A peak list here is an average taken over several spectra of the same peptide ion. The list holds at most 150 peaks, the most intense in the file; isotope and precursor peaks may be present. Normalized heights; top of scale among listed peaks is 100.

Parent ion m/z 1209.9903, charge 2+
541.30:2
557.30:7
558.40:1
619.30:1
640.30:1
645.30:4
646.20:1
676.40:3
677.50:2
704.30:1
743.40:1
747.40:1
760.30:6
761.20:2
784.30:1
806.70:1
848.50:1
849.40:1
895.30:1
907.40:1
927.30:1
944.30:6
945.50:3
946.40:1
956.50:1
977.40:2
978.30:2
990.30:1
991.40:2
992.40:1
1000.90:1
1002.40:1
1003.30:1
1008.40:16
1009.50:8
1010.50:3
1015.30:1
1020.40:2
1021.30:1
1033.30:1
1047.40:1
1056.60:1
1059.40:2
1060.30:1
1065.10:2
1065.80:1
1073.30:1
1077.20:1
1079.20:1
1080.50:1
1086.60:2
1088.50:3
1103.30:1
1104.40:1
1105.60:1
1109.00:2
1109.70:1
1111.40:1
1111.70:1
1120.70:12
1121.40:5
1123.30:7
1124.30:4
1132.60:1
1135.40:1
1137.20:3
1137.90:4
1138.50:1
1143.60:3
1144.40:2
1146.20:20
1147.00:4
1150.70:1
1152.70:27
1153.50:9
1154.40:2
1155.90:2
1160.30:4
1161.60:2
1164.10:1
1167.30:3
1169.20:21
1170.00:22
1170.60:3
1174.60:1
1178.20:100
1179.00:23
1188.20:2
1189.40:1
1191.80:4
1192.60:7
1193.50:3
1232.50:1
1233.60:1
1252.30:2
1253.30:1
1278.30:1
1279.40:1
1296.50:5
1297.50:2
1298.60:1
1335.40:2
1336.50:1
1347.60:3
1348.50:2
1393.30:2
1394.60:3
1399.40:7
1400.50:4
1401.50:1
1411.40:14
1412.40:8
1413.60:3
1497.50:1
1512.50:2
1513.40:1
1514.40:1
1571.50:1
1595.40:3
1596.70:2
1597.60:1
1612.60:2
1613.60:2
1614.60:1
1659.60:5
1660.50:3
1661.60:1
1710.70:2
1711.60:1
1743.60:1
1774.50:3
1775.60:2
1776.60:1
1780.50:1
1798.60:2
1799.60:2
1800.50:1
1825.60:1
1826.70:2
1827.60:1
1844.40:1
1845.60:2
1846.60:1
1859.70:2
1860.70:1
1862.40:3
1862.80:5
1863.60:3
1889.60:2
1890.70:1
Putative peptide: DSAQKDDM[Oxidation]IFEDC[Carbamidomethyl]GSM[Oxidation]PSEPK - confident, 99%
PTMs: oxidation on M8, carbamidomethylation on C13 and oxidation on M16
Elemental formula: C97H151N25O41S3
Theoretical neutral mass: 2417.9661 Da
Matched intensity: 21%
Backbone bonds with an ion: 9 of 20
From protein: Sodium/potassium-transporting ATPase subunit beta-1 (Atp1b1, P07340)
Fragment annotation: y5 at 557.30 | y5 M+1 at 558.40 | b6 at 645.30 | b6 M+1 at 646.20 | b7 at 760.30 | b7 M+1 at 761.20 | y9-NH3 at 991.40 | y9 at 1008.40 | b9 at 1020.40 | b9 M+1 at 1021.30 | y19²⁺ at 1109.00 | y20²⁺ at 1152.70 | b11 at 1296.50 | b11 M+1 at 1297.50 | b12-NH3 at 1394.60 | b12 at 1411.40 | b12 M+1 at 1412.40 | y14 at 1659.60 | y14 M+1 at 1660.50 | b16 at 1862.80 | y16 at 1889.60 | y16 M+1 at 1890.70

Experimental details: Organism of origin: Rattus norvegicus. Method used for fragmentation: CID. Fragment masses are of low resolution, good to about 0.5 m/z.